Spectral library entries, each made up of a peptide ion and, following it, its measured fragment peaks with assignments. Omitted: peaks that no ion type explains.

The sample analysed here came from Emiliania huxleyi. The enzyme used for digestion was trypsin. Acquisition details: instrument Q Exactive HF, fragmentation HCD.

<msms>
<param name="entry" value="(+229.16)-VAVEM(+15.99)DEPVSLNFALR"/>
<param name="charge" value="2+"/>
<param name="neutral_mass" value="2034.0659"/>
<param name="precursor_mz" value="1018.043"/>
<moz>112.087 120.081 158.093 169.134 171.113 173.129 175.119 183.113 197.129 199.108 201.124 209.093 227.103 228.135 230.171 262.119 266.151 271.177 284.161 301.244 329.239 342.214 372.281 400.276 471.350 499.345 600.393 620.352 628.388 711.423 733.437 820.470 826.451 955.494 986.044 1145.633</moz>
<ab>1.25 3.59 2.65 6.12 1.63 1.57 14.17 1.21 2.16 1.31 2.53 1.32 4.90 1.14 100.00 1.20 3.29 1.19 2.45 34.99 43.97 1.24 5.92 48.29 8.76 18.13 4.15 1.56 14.40 1.32 1.56 1.13 6.42 6.81 6.98 8.50</ab>
<ion>"Imm-R-NH3" "Imm-F" "y1-NH3" "internal-PV-CO" "internal-AV" "internal-SL-CO" "y1" "internal-SL-H2O" "internal-PV" "internal-EP-CO" "internal-SL" "internal-EP-H2O" "internal-EP" "internal-LN" "tag ion" "internal-NF" "internal-PVS-H2O" "y2-NH3" "internal-PVS" "a1" "b1" "y3-NH3" "a2" "b2" "a3" "b3" "a4" "y5" "b4" "b5-CH4SO" "y6" "y7" "b6-CH4SO" "b7-CH4SO" "parent-CH4SO(2+)" "y10"</ion>
</msms>
Confidence: very strong, 99%

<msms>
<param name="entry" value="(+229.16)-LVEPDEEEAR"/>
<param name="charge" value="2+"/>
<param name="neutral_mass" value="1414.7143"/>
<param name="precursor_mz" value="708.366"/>
<moz>102.055 112.087 158.093 175.119 213.087 229.130 230.170 241.082 245.077 246.156 259.092 315.259 324.119 342.130 343.254 375.199 414.328 442.323 471.173 504.242 543.371 571.365 615.273 633.284 783.445 845.364 912.488 974.407 1041.532 1073.475</moz>
<ab>4.08 3.28 14.94 27.15 7.53 6.17 100.00 5.77 3.43 40.58 3.74 22.44 2.35 5.75 39.79 8.18 6.02 23.67 3.09 7.84 5.12 26.20 3.16 19.87 8.60 12.47 4.66 2.28 3.82 4.07</ab>
<ion>"Imm-E" "Imm-R-NH3" "y1-NH3" "y1" "internal-PD" "y2-NH3" "tag ion" "internal-EE-H2O" "internal-DE" "y2" "internal-EE" "a1" "internal-EPD-H2O" "internal-EPD" "b1" "y3" "a2" "b2" "internal-EPDE" "y4" "a3" "b3" "y5-H2O" "y5" "b5" "y7" "b6" "y8" "b7" "y9"</ion>
</msms>
Confidence: very strong, 99%

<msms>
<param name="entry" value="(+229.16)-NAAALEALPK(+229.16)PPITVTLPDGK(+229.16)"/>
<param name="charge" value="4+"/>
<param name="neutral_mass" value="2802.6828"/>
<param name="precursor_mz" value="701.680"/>
<moz>102.056 173.129 183.150 185.092 197.129 201.124 211.144 213.087 215.139 230.171 243.134 308.197 323.193 344.214 376.276 415.251 427.323 433.298 455.318 486.288 548.325 557.325 645.378 670.409 719.447 799.451 870.488 983.573</moz>
<ab>10.78 5.27 8.57 7.25 3.85 4.53 5.16 9.45 3.68 100.00 9.64 6.05 14.17 5.83 40.89 6.25 4.50 75.34 14.26 17.70 17.10 50.63 46.19 23.08 5.54 15.25 19.42 5.90</ab>
<ion>"Imm-E" "internal-TV-CO" "internal-LP-CO" "internal-PD-CO" "internal-IT-H2O" "internal-TV" "internal-LP" "internal-PD" "internal-IT" "tag ion" "internal-LE" "internal-PPI" "y4(2+)" "b1" "y1" "b2" "internal-PK(+229.16)-CO" "y2" "internal-PK(+229.16)" "b3" "y3" "b4" "y4" "b5" "b10(2+)" "b6" "b7" "b8"</ion>
</msms>
Confidence: very strong, 99%

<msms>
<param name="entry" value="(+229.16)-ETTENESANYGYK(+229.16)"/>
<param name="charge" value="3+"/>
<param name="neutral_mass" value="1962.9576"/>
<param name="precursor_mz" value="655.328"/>
<moz>102.055 136.076 158.093 159.077 186.088 226.082 230.170 244.093 250.119 278.114 331.218 359.213 376.276 442.251 460.261 533.314 539.340 543.298 561.308 596.361 662.356 690.351 759.424 804.394 933.438 1002.458</moz>
<ab>15.66 85.16 4.97 7.50 5.72 23.21 100.00 11.35 13.65 6.57 8.39 20.51 96.97 5.83 16.41 4.82 31.23 15.01 23.45 68.07 7.79 28.00 7.10 16.64 7.90 4.24</ab>
<ion>"Imm-E" "Imm-Y" "internal-AN-CO" "internal-SA" "internal-AN" "internal-EN-H2O" "tag ion" "internal-EN" "internal-NY-CO" "internal-NY" "a1" "b1" "y1" "b2-H2O" "b2" "a3" "y2" "b3-H2O" "b3" "y3" "a4" "b4" "y4" "b5" "b6" "b7-H2O"</ion>
</msms>
Confidence: very strong, 99%

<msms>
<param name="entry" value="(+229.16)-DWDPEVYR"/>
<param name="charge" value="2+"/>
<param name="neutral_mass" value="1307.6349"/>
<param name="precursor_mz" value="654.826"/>
<moz>112.087 136.076 157.109 158.093 159.092 175.119 199.108 227.103 230.170 235.144 263.139 321.156 326.171 338.182 345.197 420.224 437.251 489.234 503.282 531.277 645.334 646.303 663.346 844.404 872.399 964.451</moz>
<ab>4.32 27.20 3.81 18.95 2.98 61.43 10.44 40.99 100.00 10.84 3.76 11.90 21.53 4.57 96.63 5.55 28.69 2.98 10.51 9.06 2.70 63.43 70.21 3.63 8.93 2.65</ab>
<ion>"Imm-R-NH3" "Imm-Y" "y1-H2O" "y1-NH3" "Imm-W" "y1" "internal-PE-CO" "internal-PE" "tag ion" "internal-VY-CO" "internal-VY" "y2-NH3" "internal-PEV" "y2" "b1" "y3-NH3" "y3" "internal-PEVY" "a2" "b2" "y5-H2O" "b3" "y5" "a5" "b5" "y7"</ion>
</msms>
Confidence: very strong, 99%

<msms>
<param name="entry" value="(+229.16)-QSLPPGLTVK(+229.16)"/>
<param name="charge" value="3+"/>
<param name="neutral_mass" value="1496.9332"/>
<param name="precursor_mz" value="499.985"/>
<moz>230.170 252.134 330.233 358.229 359.250 376.276 417.266 422.278 427.251 445.261 475.344 530.350 540.335 558.345 576.392 809.472</moz>
<ab>100.00 7.72 3.49 13.13 2.65 61.28 5.28 2.76 10.31 34.30 15.53 10.24 9.55 30.08 9.61 3.99</ab>
<ion>"tag ion" "internal-PPG" "a1" "b1" "y1-NH3" "y1" "a2" "y6(2+)" "b2-H2O" "b2" "y2" "a3" "b3-H2O" "b3" "y3" "b6"</ion>
</msms>
Confidence: very strong, 99%